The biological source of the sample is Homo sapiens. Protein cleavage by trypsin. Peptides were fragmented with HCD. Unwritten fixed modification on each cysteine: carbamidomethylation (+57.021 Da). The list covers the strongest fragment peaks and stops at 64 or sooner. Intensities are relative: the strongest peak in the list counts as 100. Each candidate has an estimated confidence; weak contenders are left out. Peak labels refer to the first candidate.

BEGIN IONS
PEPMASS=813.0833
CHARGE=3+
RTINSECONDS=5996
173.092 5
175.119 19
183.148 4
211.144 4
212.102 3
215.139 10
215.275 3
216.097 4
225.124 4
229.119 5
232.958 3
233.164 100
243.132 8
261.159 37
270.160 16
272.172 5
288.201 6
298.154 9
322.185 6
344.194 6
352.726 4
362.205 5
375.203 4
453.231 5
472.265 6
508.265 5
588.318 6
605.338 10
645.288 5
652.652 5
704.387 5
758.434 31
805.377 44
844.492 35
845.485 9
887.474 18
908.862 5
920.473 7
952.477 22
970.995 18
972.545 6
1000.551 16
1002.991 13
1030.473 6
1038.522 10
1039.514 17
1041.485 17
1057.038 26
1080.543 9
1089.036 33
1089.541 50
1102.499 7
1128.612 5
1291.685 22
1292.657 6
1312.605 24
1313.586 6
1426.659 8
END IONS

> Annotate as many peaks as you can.
y1 +R 175.119, y2 +L 288.201, y4 +NW 588.318, y6 +GL 758.434, y7 +E 887.474, y8 +L 1000.551, y9 +Q 1128.612, y10 +Y 1291.685, y16++ 952.477, y17++ +T 1002.991, y18++ +A 1038.522, y19++ +T 1089.036, b2 +FI 261.159, b3 +T 362.205, y16-CH4SO++ 920.473, y17-CH4SO++ 970.995, y19-CH4SO++ 1057.038, y19-NH3++ 1080.543, b3-H2O 344.194, a2 233.164, int. TA 173.092, int. IT 215.139, int. TGG 216.097, int. LE-H2O 225.124, int. LE 243.132, y19++ isotope 1089.541

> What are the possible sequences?
FITATGGTLHM(+15.99)YQLEGLNWLR (prob. 99%)

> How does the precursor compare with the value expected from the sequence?
Compared with the calculated m/z (813.0826), the error amounts to +0.8 ppm.

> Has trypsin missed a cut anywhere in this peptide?
Missed cleavages: none.